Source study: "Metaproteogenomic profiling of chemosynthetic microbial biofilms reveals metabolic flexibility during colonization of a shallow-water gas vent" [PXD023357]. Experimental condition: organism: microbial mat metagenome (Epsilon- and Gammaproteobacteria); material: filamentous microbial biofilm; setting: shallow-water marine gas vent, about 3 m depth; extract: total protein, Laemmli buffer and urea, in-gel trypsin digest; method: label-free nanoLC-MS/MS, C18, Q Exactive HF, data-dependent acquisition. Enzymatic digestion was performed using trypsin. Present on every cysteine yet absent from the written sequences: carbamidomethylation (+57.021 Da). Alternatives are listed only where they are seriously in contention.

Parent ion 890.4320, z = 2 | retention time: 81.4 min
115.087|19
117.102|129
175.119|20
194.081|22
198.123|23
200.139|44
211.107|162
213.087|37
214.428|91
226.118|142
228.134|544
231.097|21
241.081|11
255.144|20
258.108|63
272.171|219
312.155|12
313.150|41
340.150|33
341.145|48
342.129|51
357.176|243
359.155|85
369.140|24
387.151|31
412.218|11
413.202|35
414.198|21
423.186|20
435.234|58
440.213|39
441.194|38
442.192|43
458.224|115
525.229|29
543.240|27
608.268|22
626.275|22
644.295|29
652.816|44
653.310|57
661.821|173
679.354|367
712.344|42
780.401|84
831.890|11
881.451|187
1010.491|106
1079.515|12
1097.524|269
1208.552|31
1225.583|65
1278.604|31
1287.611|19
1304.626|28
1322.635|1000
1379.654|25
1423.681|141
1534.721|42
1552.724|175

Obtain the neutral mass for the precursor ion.
Taking the proton mass 1.00728 off the m/z and then multiplying by 2 gives 1778.849 Da.

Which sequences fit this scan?
VQETPQSETTPFYPR
Posterior probability: 0.99

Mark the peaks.
1322.64	y11
228.13	b2
679.35	y5
1097.52	y9
357.18	b3
272.17	y2
881.45	y7
1552.72	y13
661.82	y11++
211.11	b2-NH3
226.12	int(PQ)
1423.68	y12
458.22	b4
1010.49	y8
359.16	int(QET)
780.40	y6
1225.58	y10
258.11	int(QE)
435.23	y3
653.31	y11-NH3++
341.15	int(QET-H2O)
200.14	a2
652.82	y11-H2O++
442.19	int(PQSE)
712.34	y12++
1534.72	y13-H2O
313.15	int(PQS)
440.21	b4-H2O
441.19	b4-NH3
213.09	int(ET-H2O)
340.15	b3-NH3
1208.55	y10-NH3
1304.63	y11-H2O
543.24	int(PQSET)
198.12	int(PQ-CO)
231.10	int(ET)
414.20	int(TPQS)
255.14	y2-NH3
175.12	y1
1079.52	y9-H2O
831.89	y14-H2O++